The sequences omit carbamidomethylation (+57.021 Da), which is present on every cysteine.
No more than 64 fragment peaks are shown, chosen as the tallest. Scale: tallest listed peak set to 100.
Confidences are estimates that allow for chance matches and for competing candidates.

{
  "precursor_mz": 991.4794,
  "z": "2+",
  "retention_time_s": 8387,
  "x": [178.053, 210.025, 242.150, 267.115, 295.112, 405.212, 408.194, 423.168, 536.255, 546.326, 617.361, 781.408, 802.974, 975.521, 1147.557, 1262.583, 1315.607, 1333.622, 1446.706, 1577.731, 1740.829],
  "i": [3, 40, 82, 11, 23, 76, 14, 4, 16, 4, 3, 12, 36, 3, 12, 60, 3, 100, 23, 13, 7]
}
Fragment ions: 242.150 [b2] | 267.115 [internal YM-CO] | 295.112 [internal YM] | 405.212 [b3] | 408.194 [internal YMI] | 423.168 [internal QYM] | 536.255 [b4] | 546.326 [y5] | 617.361 [y6] | 975.521 [y10] | 1147.557 [y12] | 1262.583 [y13] | 1315.607 [y14-H2O] | 1333.622 [y14] | 1446.706 [y15] | 1577.731 [y16] | 1740.829 [y17]
Best hit: LQYMIAN[+0.9840]GDDTAAANTLAK (99%)
Chemical formula: C84H136N22O31S | Theoretical neutral mass: 1980.9463 Da | Error: -1.0 ppm | Share of listed intensity explained: 83% | Stretches of unproven order: L1-Q2, G8-D9, D10-A13, N15-K19

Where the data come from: Species: Pseudomonas putida KT2440. Sample conditions: strain: PaW85 (KT2440 isogenic); material: whole cells; genotype: truA deletion; medium: M9 glucose + casamino acids; time: mid-log phase. The digesting enzyme was trypsin. These spectra were measured on LTQ Orbitrap XL.